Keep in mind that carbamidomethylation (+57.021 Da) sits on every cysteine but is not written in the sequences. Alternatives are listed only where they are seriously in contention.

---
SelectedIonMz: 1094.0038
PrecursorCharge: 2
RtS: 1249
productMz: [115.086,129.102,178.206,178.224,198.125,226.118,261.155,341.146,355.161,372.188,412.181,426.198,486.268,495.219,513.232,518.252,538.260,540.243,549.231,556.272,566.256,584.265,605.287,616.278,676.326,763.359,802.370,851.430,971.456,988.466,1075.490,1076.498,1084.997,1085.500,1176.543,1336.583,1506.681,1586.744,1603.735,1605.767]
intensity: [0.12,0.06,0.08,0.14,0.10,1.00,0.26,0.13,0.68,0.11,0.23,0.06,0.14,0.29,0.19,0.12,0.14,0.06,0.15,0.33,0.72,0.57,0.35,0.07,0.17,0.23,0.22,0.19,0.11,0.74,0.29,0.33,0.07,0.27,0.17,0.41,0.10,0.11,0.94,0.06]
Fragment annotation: 226.12 b2; 1603.74 y15; 988.47 y9; 566.26 b6-H2O; 355.16 b3; 584.27 b6; 1336.58 y12; 605.29 y5; 1076.50 y10 iso1; 556.27 a6; 495.22 b5-H2O; 1075.49 y10; 261.16 y2; 763.36 y7; 412.18 b4; 802.37 y15 2+; 851.43 b9; 513.23 b5; 676.33 y6; 1176.54 y11; 518.25 y4; 372.19 y3-H2O; 1506.68 y14; 198.13 a2; 616.28 PGICTS internal; 1085.00 parent-H2O 2+; 129.10 y1-H2O
Rank 1: PQEGTAPGICTSPQSASQENK (confidence 99%)
Mods: only the fixed ones | Chemical formula: C88H143N27O36S | Share of listed intensity explained: 85% | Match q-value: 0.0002 | Peptide ends: one end was not made by the enzyme

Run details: Fragment spectra were generated by HCD and measured on Orbitrap Fusion ETD. Material: synthetic peptides.